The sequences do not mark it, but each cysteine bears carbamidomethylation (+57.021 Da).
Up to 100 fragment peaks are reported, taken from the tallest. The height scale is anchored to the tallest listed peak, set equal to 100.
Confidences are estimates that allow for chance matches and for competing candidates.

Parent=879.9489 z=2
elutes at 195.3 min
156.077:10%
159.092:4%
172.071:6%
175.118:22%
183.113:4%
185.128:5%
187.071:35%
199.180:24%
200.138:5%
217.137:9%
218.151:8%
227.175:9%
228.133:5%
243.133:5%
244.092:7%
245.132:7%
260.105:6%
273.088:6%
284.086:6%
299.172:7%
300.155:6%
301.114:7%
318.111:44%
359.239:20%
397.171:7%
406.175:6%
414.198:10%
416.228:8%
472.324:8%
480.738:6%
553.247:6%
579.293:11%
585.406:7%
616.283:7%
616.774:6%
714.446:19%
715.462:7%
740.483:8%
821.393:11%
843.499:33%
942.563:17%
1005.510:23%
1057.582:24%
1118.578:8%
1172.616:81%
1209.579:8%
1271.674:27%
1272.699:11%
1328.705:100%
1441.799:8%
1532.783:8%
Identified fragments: 175.12: y1 +R, 359.24: y3 +AI, 472.32: y4 +L, 585.41: y5 +I, 714.45: y6 +E, 843.50: y7 +E, 942.56: y8 +V, 1057.58: y9 +D, 1172.62: y10 +D, 1271.67: y11 +V, 1328.71: y12 +G, 1441.80: y13 +L, 187.07: b2 +GE, 318.11: b3 +M, 185.13: int. LA, 199.18: int. IL-CO, 217.14: int. ML-CO, 227.18: int. IL, 243.13: int. EI, 245.13: int. ML
Best match: GEMLGVDDVEEILAIR
Est. probability: 99%
Error: -2.1 ppm
Intensity explained: 68%
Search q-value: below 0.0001
From protein: Septum site-determining protein MinD (minD, Q9HYZ6)
Organism: Pseudomonas aeruginosa
Order not shown by the fragments: G1-E2, A14-I15

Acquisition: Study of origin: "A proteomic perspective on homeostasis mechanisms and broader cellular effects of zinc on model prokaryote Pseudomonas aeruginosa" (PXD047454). Sample from Pseudomonas aeruginosa PAO1. Sample details: material: cells; medium: M9 minimal medium; time: 16 h (mid-log phase). The protease here was trypsin. Data acquired on Q Exactive.